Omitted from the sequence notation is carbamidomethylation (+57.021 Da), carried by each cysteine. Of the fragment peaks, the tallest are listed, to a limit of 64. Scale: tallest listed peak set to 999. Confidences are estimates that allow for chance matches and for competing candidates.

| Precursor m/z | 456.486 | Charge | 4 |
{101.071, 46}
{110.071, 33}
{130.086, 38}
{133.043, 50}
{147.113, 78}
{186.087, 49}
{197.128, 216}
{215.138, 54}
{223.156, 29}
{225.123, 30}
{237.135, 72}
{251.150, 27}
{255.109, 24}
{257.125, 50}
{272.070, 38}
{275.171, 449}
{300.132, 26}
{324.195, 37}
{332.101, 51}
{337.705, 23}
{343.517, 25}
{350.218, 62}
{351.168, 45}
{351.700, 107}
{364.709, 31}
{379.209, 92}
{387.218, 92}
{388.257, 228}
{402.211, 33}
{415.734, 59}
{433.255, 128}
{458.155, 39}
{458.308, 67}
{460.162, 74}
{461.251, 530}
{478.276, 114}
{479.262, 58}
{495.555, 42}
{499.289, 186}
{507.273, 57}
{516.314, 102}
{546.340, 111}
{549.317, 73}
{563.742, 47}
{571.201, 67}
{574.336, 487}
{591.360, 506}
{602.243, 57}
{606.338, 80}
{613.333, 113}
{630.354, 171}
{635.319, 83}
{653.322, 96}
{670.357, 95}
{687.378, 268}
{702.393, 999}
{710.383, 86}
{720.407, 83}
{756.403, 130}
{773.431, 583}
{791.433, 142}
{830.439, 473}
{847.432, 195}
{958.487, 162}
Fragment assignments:
101.071 imm. Q
110.071 imm. H
130.086 y1-NH3
133.043 imm. C(cam)
147.113 y1
186.087 int(GQ)
215.138 a2
223.156 int(HL-CO)
225.123 b2-H2O
237.135 int(VH)
251.150 int(HL)
257.125 int(QAG)
275.171 y3
300.132 int(GNQ)
324.195 b3-H2O
332.101 int(CGN)
350.218 int(IVH)
351.700 b6-H2O(2+)
379.209 int(HLQ)
387.218 b7-H2O(2+)
388.257 y4
415.734 b8-H2O(2+)
460.162 int(QCGN)
461.251 b4-H2O
478.276 int(VHLQ)
479.262 b4
499.289 y5-NH3
516.314 y5
574.336 b5-H2O
613.333 y6-NH3
630.354 y6
670.357 y7-NH3
687.378 y7
702.393 b6-H2O
720.407 b6
773.431 b7-H2O
791.433 b7
Top candidate: EIVHLQAGQCGNQIGAK
ID confidence: 0.50
Other candidates: EIVHIQAGQCGNQIGAK, 0.50
Leucine and isoleucine cannot be told apart here.
Observed mass: 1821.915 Da

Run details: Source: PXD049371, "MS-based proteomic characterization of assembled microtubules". The sample was prepared from Bos taurus. Recorded for this sample: material: purified brain tubulin; treatment: none (purified tubulin). For digestion, trypsin was used. What were the spectra measured on? Q Exactive HF.